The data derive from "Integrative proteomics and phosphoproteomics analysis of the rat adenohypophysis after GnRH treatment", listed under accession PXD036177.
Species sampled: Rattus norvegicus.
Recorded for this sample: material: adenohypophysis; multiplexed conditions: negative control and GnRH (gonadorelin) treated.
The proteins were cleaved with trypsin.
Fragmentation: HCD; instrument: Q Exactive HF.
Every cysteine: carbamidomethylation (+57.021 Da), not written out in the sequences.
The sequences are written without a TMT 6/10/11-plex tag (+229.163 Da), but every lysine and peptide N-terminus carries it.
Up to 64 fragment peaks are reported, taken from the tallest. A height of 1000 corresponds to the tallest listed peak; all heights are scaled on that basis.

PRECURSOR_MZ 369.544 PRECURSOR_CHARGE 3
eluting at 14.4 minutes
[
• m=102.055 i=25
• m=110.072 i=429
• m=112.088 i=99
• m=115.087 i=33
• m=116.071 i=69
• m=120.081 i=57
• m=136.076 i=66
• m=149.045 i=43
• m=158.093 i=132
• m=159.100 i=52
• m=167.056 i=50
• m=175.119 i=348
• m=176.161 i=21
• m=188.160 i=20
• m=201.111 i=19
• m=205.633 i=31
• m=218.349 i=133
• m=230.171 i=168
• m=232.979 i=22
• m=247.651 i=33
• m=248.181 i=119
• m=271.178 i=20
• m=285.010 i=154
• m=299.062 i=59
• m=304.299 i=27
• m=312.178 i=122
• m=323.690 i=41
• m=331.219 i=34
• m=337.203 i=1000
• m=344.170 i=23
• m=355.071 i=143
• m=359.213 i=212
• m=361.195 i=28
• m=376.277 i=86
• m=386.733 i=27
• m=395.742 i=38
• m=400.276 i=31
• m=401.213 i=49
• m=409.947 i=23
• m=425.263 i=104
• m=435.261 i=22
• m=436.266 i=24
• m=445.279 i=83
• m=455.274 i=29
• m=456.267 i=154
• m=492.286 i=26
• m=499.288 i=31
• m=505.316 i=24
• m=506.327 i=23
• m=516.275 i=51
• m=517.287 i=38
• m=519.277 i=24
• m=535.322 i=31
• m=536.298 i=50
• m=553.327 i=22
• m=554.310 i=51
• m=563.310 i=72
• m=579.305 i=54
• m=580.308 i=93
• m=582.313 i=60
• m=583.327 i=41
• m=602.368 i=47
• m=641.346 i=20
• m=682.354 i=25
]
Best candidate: EPPEIHR, probability 99%
Modified residues: only the fixed ones
Matched intensity: 37%
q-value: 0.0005
Peak identities: 102.055 (immonium E), 110.072 (immonium H), 112.088 (immonium R-17), 158.093 (y1-17), 175.119 (y1), 230.171 (intact tag), 312.178 (y2), 331.219 (a1), 359.213 (b1), 425.263 (y3), 456.267 (b2), 536.298 (y4-18), 554.310 (y4), 682.354 (b4)